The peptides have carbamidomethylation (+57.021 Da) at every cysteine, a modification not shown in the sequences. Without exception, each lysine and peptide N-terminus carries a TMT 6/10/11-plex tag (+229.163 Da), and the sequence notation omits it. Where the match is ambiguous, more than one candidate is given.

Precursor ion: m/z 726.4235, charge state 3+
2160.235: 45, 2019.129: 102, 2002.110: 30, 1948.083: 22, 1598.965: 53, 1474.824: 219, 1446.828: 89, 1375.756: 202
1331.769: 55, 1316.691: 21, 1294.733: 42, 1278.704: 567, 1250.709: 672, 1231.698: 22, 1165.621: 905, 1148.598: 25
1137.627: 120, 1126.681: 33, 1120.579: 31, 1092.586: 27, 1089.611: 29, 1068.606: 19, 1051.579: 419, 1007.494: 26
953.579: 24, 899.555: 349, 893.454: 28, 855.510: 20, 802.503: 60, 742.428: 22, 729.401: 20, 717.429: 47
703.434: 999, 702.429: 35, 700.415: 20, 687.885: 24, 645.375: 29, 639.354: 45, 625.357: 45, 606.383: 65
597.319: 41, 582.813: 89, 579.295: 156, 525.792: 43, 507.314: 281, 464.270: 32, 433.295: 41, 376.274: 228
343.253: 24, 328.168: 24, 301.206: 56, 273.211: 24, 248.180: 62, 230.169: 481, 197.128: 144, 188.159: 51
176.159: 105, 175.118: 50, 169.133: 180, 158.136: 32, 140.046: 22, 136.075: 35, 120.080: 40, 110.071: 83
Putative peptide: AYDKDNIPVPVMK (almost certain)
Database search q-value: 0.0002; Protein: Dynein axonemal heavy chain 7 (NEMVEDRAFT_v1g246369, A7SNG1); Position in protein: 2756-2768; Organism: Nematostella vectensis; Precursor neutral mass: 2176.249 Da; Order not fixed by the main ion series: K4-D5
Marked peaks:
136.075 Y immonium
169.133 PV-CO internal
197.128 PV internal
230.169 cleaved tag
273.211 a1
301.206 b1
328.168 PVM internal
376.274 y1
464.270 b2
507.314 y2
579.295 b3
606.383 y3
700.415 KDNI internal
703.434 y4
729.401 b9-NH3++
802.503 y5
899.555 y6
1051.579 b5
1126.681 y8
1137.627 a6
1148.598 b6-NH3
1165.621 b6
1250.709 a7
1278.704 b7
1375.756 b8
1446.828 a9
1474.824 b9
1598.965 y10

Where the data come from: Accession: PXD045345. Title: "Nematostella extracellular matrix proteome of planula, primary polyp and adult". Origin (species): Nematostella vectensis. Recorded for this sample: material: decellularized mesoglea (extracellular matrix). Enzymatic digestion was performed using trypsin. For these measurements the instrument was Q Exactive.